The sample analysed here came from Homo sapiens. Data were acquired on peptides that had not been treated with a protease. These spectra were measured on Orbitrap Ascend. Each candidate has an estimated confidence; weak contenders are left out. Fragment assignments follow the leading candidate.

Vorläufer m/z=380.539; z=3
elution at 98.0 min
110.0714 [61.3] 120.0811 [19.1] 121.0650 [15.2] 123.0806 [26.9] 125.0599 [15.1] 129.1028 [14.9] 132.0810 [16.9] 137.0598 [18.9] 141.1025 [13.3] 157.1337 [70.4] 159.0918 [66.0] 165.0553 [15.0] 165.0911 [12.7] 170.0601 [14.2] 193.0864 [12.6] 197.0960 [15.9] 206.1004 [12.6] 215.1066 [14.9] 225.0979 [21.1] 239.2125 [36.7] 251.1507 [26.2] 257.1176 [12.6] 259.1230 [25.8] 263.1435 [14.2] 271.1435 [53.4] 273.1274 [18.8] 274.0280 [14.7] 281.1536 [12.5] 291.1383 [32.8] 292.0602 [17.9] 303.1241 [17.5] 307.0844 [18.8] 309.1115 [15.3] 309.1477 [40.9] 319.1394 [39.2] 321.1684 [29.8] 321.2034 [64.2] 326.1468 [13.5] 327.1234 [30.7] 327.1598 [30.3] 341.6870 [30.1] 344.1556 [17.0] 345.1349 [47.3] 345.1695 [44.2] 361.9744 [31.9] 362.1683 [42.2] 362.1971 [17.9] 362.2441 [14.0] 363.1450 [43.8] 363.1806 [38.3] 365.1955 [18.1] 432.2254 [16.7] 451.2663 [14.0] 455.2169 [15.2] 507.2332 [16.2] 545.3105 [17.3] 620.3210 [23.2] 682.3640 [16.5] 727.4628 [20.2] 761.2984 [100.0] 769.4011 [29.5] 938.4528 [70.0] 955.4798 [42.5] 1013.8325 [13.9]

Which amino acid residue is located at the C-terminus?
Tyrosine [Y].

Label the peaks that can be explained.
Imm-H at 110.0714, a2 at 157.1337, Imm-W at 159.0918, y2 at 319.1394, y5++ at 341.6870, y3 at 432.2254, int. SHLL at 451.2663, y4 at 545.3105, y5 at 682.3640, y6 at 769.4011, y7 at 955.4798

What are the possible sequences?
  ALWSHLLHY (prob. 99%)

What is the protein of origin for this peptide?
DENN domain-containing protein 5A (DENND5A, Q6IQ26), residues 816 to 824.

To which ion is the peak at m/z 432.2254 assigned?
Identity of m/z 432.2254: y3 - the last 3 residues (LHY), charge 1+.